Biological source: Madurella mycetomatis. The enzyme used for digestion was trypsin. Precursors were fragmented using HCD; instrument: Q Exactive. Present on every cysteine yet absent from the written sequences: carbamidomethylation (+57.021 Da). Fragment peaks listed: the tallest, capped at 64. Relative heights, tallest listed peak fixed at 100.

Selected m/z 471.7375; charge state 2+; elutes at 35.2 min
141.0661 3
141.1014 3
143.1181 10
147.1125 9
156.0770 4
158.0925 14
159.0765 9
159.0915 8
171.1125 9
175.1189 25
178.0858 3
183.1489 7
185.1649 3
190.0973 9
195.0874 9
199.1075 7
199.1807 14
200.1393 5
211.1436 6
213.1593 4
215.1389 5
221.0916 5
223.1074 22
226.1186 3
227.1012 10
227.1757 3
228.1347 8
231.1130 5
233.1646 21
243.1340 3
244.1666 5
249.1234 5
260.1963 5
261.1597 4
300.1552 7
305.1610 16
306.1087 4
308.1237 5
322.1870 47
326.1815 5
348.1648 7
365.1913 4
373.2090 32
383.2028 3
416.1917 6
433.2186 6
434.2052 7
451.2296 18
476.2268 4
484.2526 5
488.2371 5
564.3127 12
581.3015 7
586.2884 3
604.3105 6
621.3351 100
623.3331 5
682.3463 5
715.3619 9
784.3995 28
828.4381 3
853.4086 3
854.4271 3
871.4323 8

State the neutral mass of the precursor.
941.460 Da, the result of (m/z minus 1.00728) times 2.

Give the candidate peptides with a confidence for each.
1) ASYGIEFR, probability 99%

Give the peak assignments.
- b2-H2O, 141.0661
- internal-GI-CO, 143.1181
- y1-NH3, 158.0925
- b2, 159.0765
- internal-GI, 171.1125
- y1, 175.1189
- internal-IE-CO, 215.1389
- internal-YG, 221.0916
- internal-IE, 243.1340
- internal-GIE, 300.1552
- y2-NH3, 305.1610
- internal-SYG, 308.1237
- y2, 322.1870
- y3-H2O, 433.2186
- y3-NH3, 434.2052
- y3, 451.2296
- y4, 564.3127
- y5-NH3, 604.3105
- y5, 621.3351
- y6, 784.3995
- y7, 871.4323

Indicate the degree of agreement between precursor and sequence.
The expected m/z is 471.7376, making the error -0.2 ppm.

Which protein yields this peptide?
Formyltetrahydrofolate deformylase (MMYC01_203335, A0A175W9U7), residues 131 to 138.